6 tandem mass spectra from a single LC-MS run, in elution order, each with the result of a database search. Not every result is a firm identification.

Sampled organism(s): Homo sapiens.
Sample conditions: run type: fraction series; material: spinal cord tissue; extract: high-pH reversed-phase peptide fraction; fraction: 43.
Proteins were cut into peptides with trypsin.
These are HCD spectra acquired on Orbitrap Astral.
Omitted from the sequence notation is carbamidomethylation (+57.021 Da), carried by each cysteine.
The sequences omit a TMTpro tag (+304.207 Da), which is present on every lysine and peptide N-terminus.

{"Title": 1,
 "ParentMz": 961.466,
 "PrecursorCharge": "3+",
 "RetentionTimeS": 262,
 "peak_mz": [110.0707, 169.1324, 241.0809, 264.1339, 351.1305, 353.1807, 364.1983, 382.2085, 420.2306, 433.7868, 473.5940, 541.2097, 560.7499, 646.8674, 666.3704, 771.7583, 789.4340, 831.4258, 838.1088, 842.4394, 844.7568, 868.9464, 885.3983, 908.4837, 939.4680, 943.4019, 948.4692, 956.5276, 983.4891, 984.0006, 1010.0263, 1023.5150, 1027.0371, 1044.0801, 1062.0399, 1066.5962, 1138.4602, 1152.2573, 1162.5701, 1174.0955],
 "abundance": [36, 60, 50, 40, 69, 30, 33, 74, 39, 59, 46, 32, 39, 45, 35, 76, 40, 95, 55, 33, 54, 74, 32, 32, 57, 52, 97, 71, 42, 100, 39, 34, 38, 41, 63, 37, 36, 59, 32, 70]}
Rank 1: EKEPAEGNESSEAPSPVNAMNS
Match confidence: uncertain
Annotated peaks:
351.1305  y(3)
353.1807  int(APSP)
382.2085  int(PVNA)
433.7868  b(2) 2+
646.8674  b(6) 2+
666.3704  b(7)-H2O 2+
831.4258  b(10)-H2O 2+
939.4680  b(12)-H2O 2+
948.4692  b(12) 2+
984.0006  b(13) 2+
1023.5150  b(14)-H2O 2+
1174.0955  b(17) 2+

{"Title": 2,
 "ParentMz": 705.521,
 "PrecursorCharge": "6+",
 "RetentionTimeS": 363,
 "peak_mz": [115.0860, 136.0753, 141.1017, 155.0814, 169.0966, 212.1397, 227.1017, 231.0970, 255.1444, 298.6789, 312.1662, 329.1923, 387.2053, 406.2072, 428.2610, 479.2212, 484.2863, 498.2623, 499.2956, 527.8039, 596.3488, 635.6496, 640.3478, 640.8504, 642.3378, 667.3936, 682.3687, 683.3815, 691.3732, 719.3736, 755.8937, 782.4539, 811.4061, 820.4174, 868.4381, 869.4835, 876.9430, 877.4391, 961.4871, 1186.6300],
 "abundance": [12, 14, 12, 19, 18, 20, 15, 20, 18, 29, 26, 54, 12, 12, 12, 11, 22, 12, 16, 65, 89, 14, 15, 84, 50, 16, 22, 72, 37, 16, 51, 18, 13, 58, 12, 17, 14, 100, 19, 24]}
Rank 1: DKDSPETEEN[+0.9840]PAPEPRSATEPGPPGYSVSPAVPGR as its M+1 isotope
Match confidence: uncertain
Competing matches: DKDSPETEENPAPEPRSATEPGPPGYSVSPAVPGR as its M+2 isotope, uncertain
The 1 Da shift has two readings: isotope or deamidation.
Annotated peaks for the leading candidate:
136.0753  imm(Y)
141.1017  int(PA-CO)
155.0814  int(PG)
169.0966  int(PA)
227.1017  int(PE)
231.0970  int(ET)
298.6789  y(6) 2+
312.1662  y(3)-NH3
329.1923  y(3)
406.2072  int(PGPPG)
428.2610  y(4)
484.2863  b(3) 2+
499.2956  y(5)
527.8039  b(4) 2+
596.3488  y(6)
640.8504  b(6) 2+
642.3378  y(13) 2+
682.3687  b(7)-H2O 2+
683.3815  y(7)
691.3732  b(7) 2+
719.3736  y(15) 2+
755.8937  b(8) 2+
782.4539  y(8)
811.4061  b(9)-H2O 2+
820.4174  b(9) 2+
869.4835  y(9)
1186.6300  y(12)

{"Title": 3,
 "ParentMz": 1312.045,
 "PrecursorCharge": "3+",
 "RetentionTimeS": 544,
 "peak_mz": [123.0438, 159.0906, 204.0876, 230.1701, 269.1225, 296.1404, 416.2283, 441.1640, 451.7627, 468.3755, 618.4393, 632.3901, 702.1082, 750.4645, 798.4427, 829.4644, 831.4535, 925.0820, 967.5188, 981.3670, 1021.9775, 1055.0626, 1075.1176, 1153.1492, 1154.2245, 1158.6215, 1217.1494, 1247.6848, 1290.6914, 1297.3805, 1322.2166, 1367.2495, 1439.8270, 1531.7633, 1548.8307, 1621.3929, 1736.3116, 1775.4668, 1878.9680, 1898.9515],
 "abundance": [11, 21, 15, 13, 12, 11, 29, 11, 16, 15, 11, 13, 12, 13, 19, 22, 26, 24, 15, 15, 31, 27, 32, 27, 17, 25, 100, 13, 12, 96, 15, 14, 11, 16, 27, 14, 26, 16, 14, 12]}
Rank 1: EPTQAVVEEQVLDKEEPLPEEQ[+0.9840]RQAK as its M+1 isotope
Match confidence: outside chance
Competing matches: EPTQAVVEEQVLDKEEPLPEEQRQ[+0.9840]AK as its M+1 isotope, outside chance
Annotated peaks for the leading candidate:
831.4535  b(5)
1158.6215  b(8)
1217.1494  b(16) 2+
1290.6914  y(8)
1322.2166  b(18) 2+

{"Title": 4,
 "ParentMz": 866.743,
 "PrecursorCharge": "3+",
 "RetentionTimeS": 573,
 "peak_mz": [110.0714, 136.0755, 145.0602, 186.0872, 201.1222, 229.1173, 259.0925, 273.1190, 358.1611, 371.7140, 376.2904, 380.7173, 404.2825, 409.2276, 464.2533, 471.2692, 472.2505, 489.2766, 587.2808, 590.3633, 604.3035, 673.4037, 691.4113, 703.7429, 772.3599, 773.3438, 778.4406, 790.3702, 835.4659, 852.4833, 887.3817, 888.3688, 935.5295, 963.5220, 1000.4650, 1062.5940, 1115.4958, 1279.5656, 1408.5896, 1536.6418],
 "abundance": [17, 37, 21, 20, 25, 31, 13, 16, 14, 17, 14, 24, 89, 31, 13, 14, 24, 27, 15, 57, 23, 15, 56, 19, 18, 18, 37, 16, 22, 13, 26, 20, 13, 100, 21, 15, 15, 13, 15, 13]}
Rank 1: VWTSGQVEEYDLD[-18.0106]ADDINSR
Match confidence: favoured
Competing matches: VWTSGQVEEYDLDAD[-18.0106]DINSR, outside chance
The site of the modification is ambiguous.
Annotated peaks for the leading candidate:
136.0755  imm(Y)
145.0602  int(SG)
186.0872  int(GQ)
201.1222  int(VE-CO)
229.1173  int(VE)
259.0925  int(EE)
273.1190  int(SGQ)
358.1611  int(VEE)
376.2904  a(1)
404.2825  b(1)
471.2692  y(4)-H2O
472.2505  y(4)-NH3
489.2766  y(4)
587.2808  y(5)-NH3
590.3633  b(2)
604.3035  y(5)
673.4037  b(3)-H2O
691.4113  b(3)
772.3599  y(7)-H2O
773.3438  y(7)-NH3
778.4406  b(4)
790.3702  y(7)
835.4659  b(5)
887.3817  y(8)
935.5295  a(6)
963.5220  b(6)
1000.4650  y(9)
1062.5940  b(7)
1115.4958  y(10)
1536.6418  y(13)

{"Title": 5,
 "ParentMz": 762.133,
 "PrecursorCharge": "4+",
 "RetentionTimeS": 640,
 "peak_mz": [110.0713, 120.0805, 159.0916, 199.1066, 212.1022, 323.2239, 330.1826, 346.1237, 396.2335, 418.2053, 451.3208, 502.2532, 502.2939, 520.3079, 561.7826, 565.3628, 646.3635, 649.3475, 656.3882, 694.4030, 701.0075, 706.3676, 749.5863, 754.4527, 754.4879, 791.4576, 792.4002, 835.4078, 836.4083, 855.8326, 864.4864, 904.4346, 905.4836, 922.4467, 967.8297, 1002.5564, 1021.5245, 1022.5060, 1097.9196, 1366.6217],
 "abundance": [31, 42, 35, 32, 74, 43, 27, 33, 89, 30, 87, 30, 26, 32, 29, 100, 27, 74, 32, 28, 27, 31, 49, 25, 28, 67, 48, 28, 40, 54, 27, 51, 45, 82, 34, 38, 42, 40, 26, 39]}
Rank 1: SQEGESVTEDISFLESPNPENK as its M+1 isotope
Match confidence: secure
Modified residues: only the fixed ones
Annotated peaks:
120.0805  imm(F)
212.1022  int(PN)
346.1237  int(TED)
396.2335  y(4) 2+
451.3208  y(1)
502.2939  b(2)-H2O
520.3079  b(2)
565.3628  y(2)
649.3475  b(3)
694.4030  y(3)
706.3676  b(4)
791.4576  y(4)
835.4078  b(5)
836.4083  b(5) 13C
904.4346  b(6)-H2O
905.4836  y(5)
922.4467  b(6)
1002.5564  y(6)
1021.5245  b(7)
1366.6217  b(10)

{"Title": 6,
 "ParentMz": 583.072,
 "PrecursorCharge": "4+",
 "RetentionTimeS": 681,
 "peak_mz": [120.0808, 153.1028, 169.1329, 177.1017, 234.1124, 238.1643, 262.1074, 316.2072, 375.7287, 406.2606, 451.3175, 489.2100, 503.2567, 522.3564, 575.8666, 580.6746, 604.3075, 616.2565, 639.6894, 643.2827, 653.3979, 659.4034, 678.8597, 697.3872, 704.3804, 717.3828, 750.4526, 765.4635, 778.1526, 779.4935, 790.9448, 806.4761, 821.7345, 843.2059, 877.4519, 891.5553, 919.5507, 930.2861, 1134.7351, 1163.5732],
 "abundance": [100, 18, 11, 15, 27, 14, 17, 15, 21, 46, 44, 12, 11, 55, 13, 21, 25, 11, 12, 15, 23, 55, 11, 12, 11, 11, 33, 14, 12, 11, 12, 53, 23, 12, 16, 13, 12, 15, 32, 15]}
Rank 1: TPVGFIGLGNM[+15.9949]GNPMAK as its M+1 isotope
Match confidence: secure
Modified residues: oxidation on M11
Annotated peaks:
120.0808  imm(F)
375.7287  y(4) 2+
406.2606  b(1)
451.3175  y(1)
522.3564  y(2)
653.3979  y(3)
659.4034  b(4)
750.4526  y(4)
806.4761  b(5)
891.5553  a(6)
919.5507  b(6)